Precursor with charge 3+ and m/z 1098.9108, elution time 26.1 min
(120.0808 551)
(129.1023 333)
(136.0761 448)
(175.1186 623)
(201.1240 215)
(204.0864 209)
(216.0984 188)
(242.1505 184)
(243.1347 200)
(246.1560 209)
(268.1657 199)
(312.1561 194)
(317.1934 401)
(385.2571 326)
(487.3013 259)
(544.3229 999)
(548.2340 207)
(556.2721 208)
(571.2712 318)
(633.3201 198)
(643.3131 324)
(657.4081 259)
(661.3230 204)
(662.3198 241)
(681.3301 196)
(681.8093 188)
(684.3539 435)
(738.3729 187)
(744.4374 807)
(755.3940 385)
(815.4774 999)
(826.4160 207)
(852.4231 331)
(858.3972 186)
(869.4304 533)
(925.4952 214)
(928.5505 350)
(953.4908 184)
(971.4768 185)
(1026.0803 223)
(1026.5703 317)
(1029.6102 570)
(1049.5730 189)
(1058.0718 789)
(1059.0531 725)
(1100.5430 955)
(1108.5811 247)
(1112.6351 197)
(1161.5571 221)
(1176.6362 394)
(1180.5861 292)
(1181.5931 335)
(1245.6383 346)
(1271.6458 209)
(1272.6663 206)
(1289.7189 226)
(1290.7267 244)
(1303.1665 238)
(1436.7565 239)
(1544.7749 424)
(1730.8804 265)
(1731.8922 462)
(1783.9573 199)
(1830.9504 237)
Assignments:
175.1186 y1 +R
246.1560 y2 +A
317.1934 y3 +A
487.3013 y5 +GL
544.3229 y6 +G
657.4081 y7 +I
744.4374 y8 +S
815.4774 y9 +A
928.5505 y10 +L
1029.6102 y11 +T
1176.6362 y12 +M(ox)
1289.7189 y13 +L
1058.0718 y21++
243.1347 b2 +IE
571.2712 b5 +EAQ
684.3539 b6 +L
755.3940 b7 +A
869.4304 b8 +N
1180.5861 b11 +PDV
1544.7749 b15
1830.9504 y18-NH3
1049.5730 y21-NH3++
738.3729 b7-NH3
852.4231 b8-NH3
201.1240 internal SI
242.1505 internal QL
268.1657 internal PLG
312.1561 internal PDV
120.0808 Imm-F
1181.5931 b11 isotope
1290.7267 y13 isotope
Peptide call: IEEAQLANPDVPLGPAENFLM(ox)TLASIGGLAAR
Posterior probability: 0.99
Lower-ranked matches: none
Calculated mass: 3293.6966 Da | Bond coverage: 19 of 31 | Precursor neutral mass: 3293.711 Da | Stretches of unproven order: I1-E2, E3-Q5, P9-V11, P12-P15, A16-F19, G28-L29

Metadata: Conditions of this sample: strain: H9c2. Digestion enzyme: trypsin. Fragmentation mode: HCD.